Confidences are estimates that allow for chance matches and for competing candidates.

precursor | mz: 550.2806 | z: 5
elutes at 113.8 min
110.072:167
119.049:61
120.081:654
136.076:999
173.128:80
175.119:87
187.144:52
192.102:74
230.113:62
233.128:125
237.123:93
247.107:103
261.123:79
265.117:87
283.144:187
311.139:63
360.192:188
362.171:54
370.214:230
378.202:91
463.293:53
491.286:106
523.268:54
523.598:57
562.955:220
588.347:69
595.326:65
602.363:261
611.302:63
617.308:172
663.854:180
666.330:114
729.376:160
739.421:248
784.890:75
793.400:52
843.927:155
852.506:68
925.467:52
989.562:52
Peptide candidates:
1. YTLLPYFYTQMHEAHIHGGTVIR - confident
Molecular formula: C128H187N33O33S
Calculated monoisotopic mass: 2746.3690 Da
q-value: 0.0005
Protein's organism: Mus musculus
Measured neutral mass: 2746.367 Da
Peak annotations: 110.07: Imm-H; 120.08: Imm-F; 136.08: Imm-Y; 175.12: y1; 230.11: int. TQ; 233.13: int. PY-CO; 237.12: a2; 247.11: b2-H2O; 261.12: int. PY; 265.12: b2; 283.14: int. YF-CO; 311.14: int. YF; 360.19: b3-H2O; 370.21: y7^2; 378.20: b3; 463.29: a4; 491.29: b4; 562.96: y15^3; 595.33: y11^2; 602.36: y6; 617.31: y16^3; 663.85: y12^2; 666.33: y17^3; 729.38: y13^2; 739.42: y7; 784.89: y14-NH3^2; 793.40: y14^2; 843.93: y15^2; 852.51: y8; 925.47: y16^2; 989.56: y9

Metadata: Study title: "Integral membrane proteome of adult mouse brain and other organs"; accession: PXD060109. Organism of origin: Mus musculus. The sample: genotype: wild type; material: intestine; extract: integral membrane fraction (carbonate-extracted); time: adult. Peptides were generated by digestion with trypsin.